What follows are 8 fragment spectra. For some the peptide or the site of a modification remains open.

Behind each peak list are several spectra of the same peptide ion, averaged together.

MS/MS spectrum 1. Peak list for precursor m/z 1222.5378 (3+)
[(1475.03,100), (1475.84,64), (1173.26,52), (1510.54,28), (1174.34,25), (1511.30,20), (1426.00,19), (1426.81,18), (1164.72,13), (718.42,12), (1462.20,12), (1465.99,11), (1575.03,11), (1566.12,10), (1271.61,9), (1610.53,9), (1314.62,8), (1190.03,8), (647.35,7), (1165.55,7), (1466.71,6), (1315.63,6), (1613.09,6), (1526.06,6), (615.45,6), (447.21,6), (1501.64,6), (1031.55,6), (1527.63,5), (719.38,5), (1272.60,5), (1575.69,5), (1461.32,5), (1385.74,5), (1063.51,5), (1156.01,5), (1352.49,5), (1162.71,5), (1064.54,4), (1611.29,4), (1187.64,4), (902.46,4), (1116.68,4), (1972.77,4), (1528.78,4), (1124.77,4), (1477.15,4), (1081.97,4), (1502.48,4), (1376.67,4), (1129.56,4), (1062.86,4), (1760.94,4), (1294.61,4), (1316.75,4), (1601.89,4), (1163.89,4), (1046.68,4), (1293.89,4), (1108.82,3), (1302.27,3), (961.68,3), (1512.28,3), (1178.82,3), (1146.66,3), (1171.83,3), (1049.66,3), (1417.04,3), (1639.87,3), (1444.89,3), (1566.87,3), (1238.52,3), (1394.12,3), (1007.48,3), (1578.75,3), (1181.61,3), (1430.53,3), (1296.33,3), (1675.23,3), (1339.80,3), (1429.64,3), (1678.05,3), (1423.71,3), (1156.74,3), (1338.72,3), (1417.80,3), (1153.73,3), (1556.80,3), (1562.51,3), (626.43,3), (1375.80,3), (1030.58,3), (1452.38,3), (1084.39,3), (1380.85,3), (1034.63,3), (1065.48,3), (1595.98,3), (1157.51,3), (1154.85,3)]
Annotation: y5+ = 615.45; y11+ = 1271.61; y23++ = 1302.27; y26++ = 1475.03; y27++ = 1510.54; y29++ = 1610.53; b4+ = 447.21; b6+ = 647.35; b7+ = 718.42; b10+ = 1063.51; b25++ = 1338.72; y21-H3PO4++ = 1153.73; y26-H2O++ = 1465.99; y27-H3PO4++ = 1461.32; b28-H3PO4++ = 1477.15; y26-H3PO4++ or y25++ = 1426.00; y28++ or b29++ = 1575.03; b7+ isotope = 719.38; y11+ isotope = 1272.60
Top candidate: ADMEAEAPTFQALEDFSAELIDSGHHAS(+79.97)PEIEK
Confidence: likely, 80%
Lower-ranked matches: ADMEAEAPTFQALEDFSAELIDS(+79.97)GHHASPEIEK - unlikely, 5%
Localization is not certain.

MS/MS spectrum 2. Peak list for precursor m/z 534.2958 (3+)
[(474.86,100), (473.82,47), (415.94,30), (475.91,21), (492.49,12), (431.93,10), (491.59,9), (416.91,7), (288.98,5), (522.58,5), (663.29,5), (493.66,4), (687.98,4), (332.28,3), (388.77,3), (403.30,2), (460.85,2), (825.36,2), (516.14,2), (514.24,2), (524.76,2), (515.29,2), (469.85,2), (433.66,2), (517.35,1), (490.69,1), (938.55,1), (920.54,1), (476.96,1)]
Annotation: y2+ = 288.98; y3+ = 403.30; y5+ = 663.29; y5++ = 332.28; y6++ = 388.77; y12++ = 687.98; b8+ = 825.36; b9+ = 938.55; b9-H2O++ = 460.85
Top candidate: ILTSSLPIIMENNR
Confidence: probable, 90%
Lower-ranked matches: none
PTMs: none
Calculated mass: 1599.8654 Da
Backbone bonds with an ion: 5 of 13

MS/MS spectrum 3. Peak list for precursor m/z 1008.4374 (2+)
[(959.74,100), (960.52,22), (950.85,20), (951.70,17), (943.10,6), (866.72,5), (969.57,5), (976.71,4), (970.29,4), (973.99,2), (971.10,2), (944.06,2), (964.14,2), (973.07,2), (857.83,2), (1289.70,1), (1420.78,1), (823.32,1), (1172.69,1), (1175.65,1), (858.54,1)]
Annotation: y15-H3PO4++ = 866.72; p-H3PO4++ = 959.74
Top candidate: GES(+79.97)NQMNNTNIMNVNKK
Confidence: probable, 90%
Lower-ranked matches: none
PTMs: phosphorylation on S3
Calculated mass: 2014.8602 Da
Backbone bonds with an ion: 0 of 16

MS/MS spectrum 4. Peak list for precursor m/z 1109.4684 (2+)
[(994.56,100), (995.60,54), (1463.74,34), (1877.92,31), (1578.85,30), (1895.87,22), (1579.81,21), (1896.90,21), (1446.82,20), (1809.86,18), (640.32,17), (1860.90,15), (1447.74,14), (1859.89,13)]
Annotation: y8+ = 994.56; y12+ = 1463.74; y13+ = 1578.85; b5+ = 640.32; y12-NH3+ = 1446.82; y16-H3PO4+ = 1877.92; b16-H3PO4+ = 1859.89; y8+ isotope = 995.60; y12-NH3+ isotope = 1447.74; y13+ isotope = 1579.81; b16-H3PO4+ isotope = 1860.90
Top candidate: NKS(+79.97)DDDQNNIYENDIVNK
Confidence: probable, 90%
Lower-ranked matches: none
PTMs: phosphorylation on S3
Calculated mass: 2216.9223 Da
Backbone bonds with an ion: 3 of 17

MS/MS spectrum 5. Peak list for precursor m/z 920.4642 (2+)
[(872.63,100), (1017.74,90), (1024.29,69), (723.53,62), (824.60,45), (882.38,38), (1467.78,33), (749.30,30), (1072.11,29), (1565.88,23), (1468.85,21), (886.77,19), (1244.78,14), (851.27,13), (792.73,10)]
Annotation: y9+ = 1017.74; y11+ = 1244.78; y13++ = 723.53; b14+ = 1565.88; b8-H3PO4+ = 824.60; b14-H3PO4+ = 1467.78; b14-H3PO4+ isotope = 1468.85
Top candidate: NIS(+79.97)NSNIVSTNLLDKK
Confidence: likely, 70%
Lower-ranked matches: NISNS(+79.97)NIVSTNLLDKK - unlikely, 15%
Localization is not certain.

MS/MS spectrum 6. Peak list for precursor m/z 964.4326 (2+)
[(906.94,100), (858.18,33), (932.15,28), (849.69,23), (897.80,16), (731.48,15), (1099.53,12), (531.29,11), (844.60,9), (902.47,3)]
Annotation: y4+ = 531.29; y6+ = 731.48; y7+ = 844.60; y15++ = 906.94; y15-H3PO4++ = 858.18; b10-H3PO4+ = 1099.53; b15-H3PO4++ = 849.69
Top candidate: DNNDAQMKS(+79.97)LSIELRN
Confidence: likely, 80%
Lower-ranked matches: DNNDAQMKSLS(+79.97)IELRN - unlikely, 10%
Localization is not certain.
From protein: Formate-nitrite transporter (PF3D7_0316600, O77389)
Position in protein: 294-309

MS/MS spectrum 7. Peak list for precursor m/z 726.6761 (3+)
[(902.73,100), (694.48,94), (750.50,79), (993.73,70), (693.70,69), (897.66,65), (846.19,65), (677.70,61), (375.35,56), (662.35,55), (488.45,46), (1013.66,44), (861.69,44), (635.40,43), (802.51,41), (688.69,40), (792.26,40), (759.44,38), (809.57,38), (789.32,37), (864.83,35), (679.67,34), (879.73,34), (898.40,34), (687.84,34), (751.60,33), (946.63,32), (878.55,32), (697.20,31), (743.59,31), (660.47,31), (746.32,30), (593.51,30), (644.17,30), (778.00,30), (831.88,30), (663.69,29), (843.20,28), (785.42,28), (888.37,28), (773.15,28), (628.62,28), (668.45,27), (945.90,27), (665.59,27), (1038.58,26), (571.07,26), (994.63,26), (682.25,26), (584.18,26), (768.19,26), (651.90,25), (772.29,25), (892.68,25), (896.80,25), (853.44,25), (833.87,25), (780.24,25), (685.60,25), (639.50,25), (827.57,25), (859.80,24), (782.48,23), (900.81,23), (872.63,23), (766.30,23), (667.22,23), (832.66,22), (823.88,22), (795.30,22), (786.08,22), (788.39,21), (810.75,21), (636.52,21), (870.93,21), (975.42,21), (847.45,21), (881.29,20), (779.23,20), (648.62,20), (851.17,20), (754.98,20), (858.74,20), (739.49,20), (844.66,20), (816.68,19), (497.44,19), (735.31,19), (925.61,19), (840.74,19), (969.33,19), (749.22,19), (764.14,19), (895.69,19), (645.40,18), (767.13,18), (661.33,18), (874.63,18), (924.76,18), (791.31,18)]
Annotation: y3+ = 375.35; y4+ = 488.45; y5+ = 635.40; y6+ = 750.50; y7+ = 878.55; y8++ = 497.44; y9++ = 571.07; y11++ = 685.60; y13++ = 840.74; y15++ = 969.33; b5+ = 662.35; b6+ = 809.57; b8+ = 1038.58; b9++ = 593.51; b13++ = 846.19; b14++ = 902.73; y8+ or b16-H2O++ = 993.73; y5+ isotope = 636.52; y6+ isotope = 751.60; b6+ isotope = 810.75
Top candidate: QLEQYFDNFDQDFLSLR
Confidence: confident, 99%
Lower-ranked matches: none
PTMs: none
Calculated mass: 2177.0065 Da
Backbone bonds with an ion: 11 of 16
From protein: V-type proton ATPase catalytic subunit A (vapA, Q76NM6)
Position in protein: 454-470

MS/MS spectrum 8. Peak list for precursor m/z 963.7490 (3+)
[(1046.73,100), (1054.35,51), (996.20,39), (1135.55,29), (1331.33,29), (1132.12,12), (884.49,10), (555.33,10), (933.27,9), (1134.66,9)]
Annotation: y9+ = 1135.55; y17++ = 996.20; y18++ = 1046.73; y23++ = 1331.33; y7-NH3+ = 884.49; y19-H3PO4++ = 1054.35; b5-NH3+ = 555.33
Top candidate: NNNDNILTSNSGS(+79.97)DDISFFENNHIK
Confidence: unlikely, 15%
Lower-ranked matches: NNNDNILTSNS(+79.97)GSDDISFFENNHIK - unlikely, 15%; NNNDNILTS(+79.97)NSGSDDISFFENNHIK - unlikely, 15%; NNNDNILT(+79.97)SNSGSDDISFFENNHIK - unlikely, 5%
Localization is not certain.

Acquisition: The sample material stems from Plasmodium falciparum. Fragmentation: CID. The fragment scans are low resolution (about ±0.5 m/z).